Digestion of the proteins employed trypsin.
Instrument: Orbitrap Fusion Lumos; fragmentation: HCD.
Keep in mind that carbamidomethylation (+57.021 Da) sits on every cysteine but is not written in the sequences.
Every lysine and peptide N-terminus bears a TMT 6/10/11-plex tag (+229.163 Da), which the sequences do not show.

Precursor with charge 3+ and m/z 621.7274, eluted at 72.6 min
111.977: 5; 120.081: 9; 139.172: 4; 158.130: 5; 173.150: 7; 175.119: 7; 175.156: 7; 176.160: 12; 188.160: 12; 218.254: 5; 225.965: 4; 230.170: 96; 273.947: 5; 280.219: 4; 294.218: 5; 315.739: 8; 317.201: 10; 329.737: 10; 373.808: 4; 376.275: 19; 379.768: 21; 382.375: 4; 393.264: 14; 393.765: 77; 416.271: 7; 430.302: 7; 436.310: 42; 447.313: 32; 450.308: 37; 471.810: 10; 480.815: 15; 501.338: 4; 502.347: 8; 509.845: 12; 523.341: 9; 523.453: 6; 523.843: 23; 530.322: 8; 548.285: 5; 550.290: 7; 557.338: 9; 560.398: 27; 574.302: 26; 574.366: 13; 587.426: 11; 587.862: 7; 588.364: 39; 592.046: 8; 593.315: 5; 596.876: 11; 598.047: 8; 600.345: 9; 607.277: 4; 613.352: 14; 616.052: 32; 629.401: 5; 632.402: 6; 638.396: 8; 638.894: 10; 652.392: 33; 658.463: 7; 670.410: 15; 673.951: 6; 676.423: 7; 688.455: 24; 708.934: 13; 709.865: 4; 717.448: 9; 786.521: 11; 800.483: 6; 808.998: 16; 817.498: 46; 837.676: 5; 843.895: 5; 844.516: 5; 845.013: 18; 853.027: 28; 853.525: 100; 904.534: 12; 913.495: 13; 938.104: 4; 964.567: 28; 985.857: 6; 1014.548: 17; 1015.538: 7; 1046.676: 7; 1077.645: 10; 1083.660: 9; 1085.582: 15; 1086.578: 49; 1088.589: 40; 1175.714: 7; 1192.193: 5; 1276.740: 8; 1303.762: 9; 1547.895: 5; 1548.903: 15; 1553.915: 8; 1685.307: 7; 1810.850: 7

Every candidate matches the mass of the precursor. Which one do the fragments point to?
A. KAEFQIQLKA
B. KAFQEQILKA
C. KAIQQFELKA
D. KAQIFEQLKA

D - KAQIFEQLKA.

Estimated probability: 99%
Fragment assignments: cleaved tag = 230.170 | b3^2 = 393.765 | y5 = 817.498 | b6^2 = 588.364 | b4^2 = 450.308 | b7^2 = 652.392 | p-NH3^3 = 616.052 | y2 = 447.313 | y6 = 964.567 | y3 = 560.398 | y4 = 688.455 | b5^2 = 523.843 | b8^2 = 708.934 | b3 = 786.521 | b1 = 587.426 | b2^2 = 329.737 | y7 = 1077.645 | imm. F = 120.081 | b7 = 1303.762 | y9 = 1276.740 | y7-H2O^2 = 530.322 | b6 = 1175.714 | b5 = 1046.676 | b2 = 658.463 | b1^2 = 294.218